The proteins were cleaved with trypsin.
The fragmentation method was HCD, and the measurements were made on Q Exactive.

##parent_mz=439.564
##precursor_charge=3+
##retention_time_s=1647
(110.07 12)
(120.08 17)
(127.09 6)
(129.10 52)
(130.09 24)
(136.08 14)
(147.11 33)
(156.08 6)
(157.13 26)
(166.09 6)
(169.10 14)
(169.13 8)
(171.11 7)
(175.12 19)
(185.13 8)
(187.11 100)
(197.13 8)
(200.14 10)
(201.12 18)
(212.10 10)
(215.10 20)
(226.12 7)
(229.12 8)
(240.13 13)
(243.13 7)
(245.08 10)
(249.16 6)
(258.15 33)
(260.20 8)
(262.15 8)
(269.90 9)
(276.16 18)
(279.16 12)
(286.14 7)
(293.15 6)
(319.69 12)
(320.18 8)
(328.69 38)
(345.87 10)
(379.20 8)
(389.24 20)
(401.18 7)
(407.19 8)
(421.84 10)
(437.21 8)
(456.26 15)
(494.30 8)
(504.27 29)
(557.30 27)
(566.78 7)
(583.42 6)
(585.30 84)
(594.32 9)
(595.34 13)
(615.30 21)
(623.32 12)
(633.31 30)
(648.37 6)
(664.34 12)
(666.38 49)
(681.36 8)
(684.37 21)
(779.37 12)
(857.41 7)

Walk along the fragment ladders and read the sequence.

The precursor m/z of 439.564 at charge 3+ translates to a neutral mass of 1315.670 Da.

The y-ion series, read from the C-terminus, with a start of 19.018 (water plus a proton):
y1 147.11: +128.09 = K
y2 276.16: +129.05 = E
y3 389.24: +113.08 = L/I
y4 504.27: +115.03 = D
y5 633.31: +129.04 = E
Mass difference, last y ion to MH+: 683.37 = a gap, not read here

b ladder, starting at 1.007 for a proton, read from the N-terminus:
b2 185.13: +184.12 = a gap, perhaps A + L/I
b4 456.26: +271.13 = a gap, perhaps D + R
b5 585.30: +129.04 = E
b6 684.37: +99.07 = V

Together the steps give [184.12 Da][271.13 Da]EVEDLEK, with each open stretch written as its mass. Any L could be I.

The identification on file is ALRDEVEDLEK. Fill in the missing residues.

184.12 Da is AL, whose residues add up to 184.121.
271.13 Da is RD, whose residues add up to 271.128.
Calculated mass 1315.662 Da; observed 1315.670 Da.

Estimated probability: 0.99
Fragment ions: y1 = 147.11, y2 = 276.16, y3 = 389.24, y4 = 504.27, y5 = 633.31, y9(2+) = 566.78, y10(2+) = 623.32, b2 = 185.13, b4 = 456.26, b5 = 585.30, b5(2+) = 293.15, b6 = 684.37, y1-H2O = 129.10, y1-NH3 = 130.09, y2-H2O = 258.15, y5-H2O = 615.30, a2 = 157.13, int RDE = 401.18